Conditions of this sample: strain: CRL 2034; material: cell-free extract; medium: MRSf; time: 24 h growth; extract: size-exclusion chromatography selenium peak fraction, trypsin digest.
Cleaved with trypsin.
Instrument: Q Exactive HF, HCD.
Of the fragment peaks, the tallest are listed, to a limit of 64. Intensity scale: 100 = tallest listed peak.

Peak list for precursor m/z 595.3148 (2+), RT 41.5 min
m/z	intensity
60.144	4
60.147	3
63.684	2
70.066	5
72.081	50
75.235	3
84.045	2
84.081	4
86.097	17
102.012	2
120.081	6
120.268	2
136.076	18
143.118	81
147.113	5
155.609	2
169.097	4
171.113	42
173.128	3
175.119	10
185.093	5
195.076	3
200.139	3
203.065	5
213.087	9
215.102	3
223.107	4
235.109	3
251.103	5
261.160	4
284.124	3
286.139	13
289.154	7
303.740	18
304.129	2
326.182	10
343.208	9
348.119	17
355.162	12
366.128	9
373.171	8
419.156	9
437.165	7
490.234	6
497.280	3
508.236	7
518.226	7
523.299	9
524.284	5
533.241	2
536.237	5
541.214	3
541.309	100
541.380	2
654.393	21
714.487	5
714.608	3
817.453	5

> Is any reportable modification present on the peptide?
No.

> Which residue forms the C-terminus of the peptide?
R, that is, arginine.

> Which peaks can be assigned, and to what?
175.12 -> y1+ | 343.21 -> y3+ | 541.31 -> y5+ | 654.39 -> y6+ | 817.45 -> y7+ | 171.11 -> b2+ | 286.14 -> b3+ | 373.17 -> b4+ | 536.24 -> b5+ | 326.18 -> y3-NH3+ | 523.30 -> y5-H2O+ | 524.28 -> y5-NH3+ | 355.16 -> b4-H2O+ | 518.23 -> b5-H2O+ | 143.12 -> a2+ | 508.24 -> a5+ | 169.10 -> internal PA | 203.07 -> internal DS | 215.10 -> internal VD | 223.11 -> internal SY-CO | 251.10 -> internal SY | 348.12 -> internal DSY-H2O | 366.13 -> internal DSY | 70.07 -> P immonium | 72.08 -> V immonium | 86.10 -> L/I immonium | 136.08 -> Y immonium

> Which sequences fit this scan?
  AVDSYIPTPAR (firm)

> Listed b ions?
b2, b3, b4 and b5.

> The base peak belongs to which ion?
For m/z 541.309, the assignment is y5+: the last 5 residues (PTPAR), charge 1+.

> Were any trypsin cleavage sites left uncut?
No.